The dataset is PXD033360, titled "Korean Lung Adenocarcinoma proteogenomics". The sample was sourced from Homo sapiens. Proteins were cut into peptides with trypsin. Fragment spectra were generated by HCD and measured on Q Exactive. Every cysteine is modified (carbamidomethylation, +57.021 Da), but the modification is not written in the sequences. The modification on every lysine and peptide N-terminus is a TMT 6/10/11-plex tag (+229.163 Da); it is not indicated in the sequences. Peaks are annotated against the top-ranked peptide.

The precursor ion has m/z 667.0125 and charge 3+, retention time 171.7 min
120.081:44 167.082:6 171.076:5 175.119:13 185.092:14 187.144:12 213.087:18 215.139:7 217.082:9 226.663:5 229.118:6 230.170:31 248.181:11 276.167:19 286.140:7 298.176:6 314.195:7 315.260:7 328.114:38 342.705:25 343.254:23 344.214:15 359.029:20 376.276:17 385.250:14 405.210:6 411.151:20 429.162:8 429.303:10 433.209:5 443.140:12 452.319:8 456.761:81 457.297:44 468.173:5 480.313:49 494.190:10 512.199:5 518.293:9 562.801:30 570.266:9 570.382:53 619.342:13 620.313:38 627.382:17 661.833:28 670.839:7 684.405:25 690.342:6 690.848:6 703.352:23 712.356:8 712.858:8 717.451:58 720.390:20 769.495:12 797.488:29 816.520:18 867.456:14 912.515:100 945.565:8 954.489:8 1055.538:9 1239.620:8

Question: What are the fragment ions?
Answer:
  343.254 b1 +L
  480.313 b2 +H
  627.382 b3 +F
  314.195 b3²⁺
  684.405 b4 +G
  342.705 b4²⁺
  797.488 b5 +I
  912.515 b6 +D
  456.761 b6²⁺
  562.801 b8²⁺ +PD
  1239.620 b9 +D
  620.313 b9²⁺
  670.839 b10²⁺ +T
  661.833 b10-H2O²⁺
  712.356 b11-H2O²⁺
  315.260 a1
  452.319 a2
  769.495 a5
  185.092 int(DP-CO)
  187.144 int(TI-CO)
  213.087 int(DP)
  215.139 int(TI)
  217.082 int(DT)
  229.118 int(ID)
  286.140 int(GID)
  328.114 int(DPD)
  429.162 int(PDDT)
  433.209 int(FGID)
  443.140 int(DPDD)
  120.081 imm. F
  230.170 cleaved tag
  712.858 b11-H2O²⁺ iso1

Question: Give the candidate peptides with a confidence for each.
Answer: LHFGIDPDDTTITDLP
ID confidence: very strong

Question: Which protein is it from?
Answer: Isoaspartyl peptidase/L-asparaginase (ASRGL1, Q7L266), residues 293 to 308.

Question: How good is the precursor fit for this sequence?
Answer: Theoretical m/z = 667.0122, thus error = +0.4 ppm.

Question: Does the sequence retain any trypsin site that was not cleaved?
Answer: Missed cleavages: none.

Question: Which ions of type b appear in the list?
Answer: b1, b2, b3, b4, b5, b6, b8, b9 and b10.